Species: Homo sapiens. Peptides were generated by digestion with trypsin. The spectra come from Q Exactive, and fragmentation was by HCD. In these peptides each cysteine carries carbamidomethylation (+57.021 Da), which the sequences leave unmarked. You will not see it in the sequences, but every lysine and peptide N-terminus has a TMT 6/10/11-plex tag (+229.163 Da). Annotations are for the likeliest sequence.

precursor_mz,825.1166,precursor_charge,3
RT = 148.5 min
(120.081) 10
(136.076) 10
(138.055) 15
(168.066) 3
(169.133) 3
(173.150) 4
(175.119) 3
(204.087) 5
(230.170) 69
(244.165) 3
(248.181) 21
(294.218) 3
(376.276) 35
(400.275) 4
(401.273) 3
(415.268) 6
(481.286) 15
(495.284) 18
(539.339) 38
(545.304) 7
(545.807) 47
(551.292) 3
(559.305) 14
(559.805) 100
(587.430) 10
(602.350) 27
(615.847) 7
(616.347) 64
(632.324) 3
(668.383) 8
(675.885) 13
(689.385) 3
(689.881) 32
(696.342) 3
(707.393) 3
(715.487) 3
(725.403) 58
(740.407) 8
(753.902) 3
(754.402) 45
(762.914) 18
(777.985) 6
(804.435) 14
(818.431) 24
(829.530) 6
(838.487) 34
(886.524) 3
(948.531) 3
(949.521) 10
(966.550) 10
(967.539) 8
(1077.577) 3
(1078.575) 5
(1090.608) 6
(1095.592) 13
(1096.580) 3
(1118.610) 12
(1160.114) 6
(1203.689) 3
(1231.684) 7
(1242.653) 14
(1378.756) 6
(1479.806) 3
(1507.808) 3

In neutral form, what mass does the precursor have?
A neutral mass of 2472.328 Da follows from (m/z − 1.00728) × 3.

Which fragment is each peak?
mz,ion
376.276,y1
539.339,y2
668.383,y3
725.403,y4
838.487,y5
966.550,y6
1095.592,y7
1242.653,y8
587.430,b1
294.218,b1²⁺
715.487,b2
829.530,b3
415.268,b3²⁺
495.284,b4²⁺
1118.610,b5
559.805,b5²⁺
1231.684,b6
616.347,b6²⁺
1378.756,b7
689.881,b7²⁺
1507.808,b8
754.402,b8²⁺
818.431,b9²⁺
707.393,y4-H2O
948.531,y6-H2O
949.521,y6-NH3
1077.577,y7-H2O
551.292,b5-NH3²⁺
1090.608,a5
1203.689,a6
1479.806,a8
120.081,imm F
136.076,imm Y
230.170,cleaved tag

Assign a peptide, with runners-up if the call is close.
KQNCELFEQLGEYK - 99%

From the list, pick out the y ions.
y1, y2, y3, y4, y5, y6, y7 and y8.

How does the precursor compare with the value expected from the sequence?
Calculated m/z: 825.1170; error: -0.5 ppm.

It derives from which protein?
Albumin (ALB, P02768), residues 413 to 426.